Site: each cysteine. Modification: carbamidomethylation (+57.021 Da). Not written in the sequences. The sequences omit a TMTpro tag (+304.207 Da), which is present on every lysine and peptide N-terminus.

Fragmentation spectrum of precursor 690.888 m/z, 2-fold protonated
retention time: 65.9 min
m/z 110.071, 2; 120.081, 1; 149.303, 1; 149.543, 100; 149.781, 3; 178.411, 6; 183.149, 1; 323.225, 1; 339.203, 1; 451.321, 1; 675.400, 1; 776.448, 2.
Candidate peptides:
1. LEQTPLQFT	moderate
Observed mass: 1379.761 Da
Peak annotations:
imm(F): 120.081
b(3): 675.400
b(4): 776.448

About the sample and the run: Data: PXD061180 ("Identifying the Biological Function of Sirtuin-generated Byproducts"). The sample is from Homo sapiens. Recorded for this sample: strain: HCT116; material: cell lysate; extract: soluble fraction after 48-58 °C heat gradient; multiplexed treatments: water control, O-acetyl-ADP-ribose, ADP-ribose, nicotinamide, NAD, AMP (1 mM each). Proteins were subjected to digestion with trypsin. Instrument: Orbitrap Fusion Lumos (fragmentation by HCD).